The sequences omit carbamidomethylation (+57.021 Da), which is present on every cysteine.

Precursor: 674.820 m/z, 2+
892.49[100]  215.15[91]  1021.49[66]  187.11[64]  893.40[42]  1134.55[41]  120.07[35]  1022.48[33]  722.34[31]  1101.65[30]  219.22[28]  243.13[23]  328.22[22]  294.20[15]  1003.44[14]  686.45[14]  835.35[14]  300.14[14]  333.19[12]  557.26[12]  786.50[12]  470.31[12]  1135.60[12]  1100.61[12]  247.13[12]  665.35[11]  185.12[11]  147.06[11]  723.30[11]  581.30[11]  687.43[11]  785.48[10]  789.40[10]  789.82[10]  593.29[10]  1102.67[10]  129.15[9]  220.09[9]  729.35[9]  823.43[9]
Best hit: DVIEGIEEMADK 99%
Mods: none; Matched intensity: 65%; Bond coverage: 8 of 11; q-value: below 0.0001; Species: Nitrosopumilus maritimus
Fragment matches:
mz,ion
892.49,y8
215.15,b2
1021.49,y9
187.11,a2
893.40,y8 13C
1134.55,y10
1022.48,y9 13C
722.34,y6
328.22,b3
1003.44,y9-H2O
835.35,y7
300.14,a3
333.19,y3
1135.60,y10 13C
147.06,y1
723.30,y6 13C
593.29,y5
129.15,y1-H2O

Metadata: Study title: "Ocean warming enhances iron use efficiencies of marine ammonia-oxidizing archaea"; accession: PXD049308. The sample was sourced from Nitrosopumilus maritimus SCM1. The sample: strain: SCM1; material: whole cells; medium: trace metal clean medium with 1 mM ammonia. Proteolysis was carried out with trypsin. The data come from Orbitrap Fusion. Fragment tolerance: 0.5 m/z.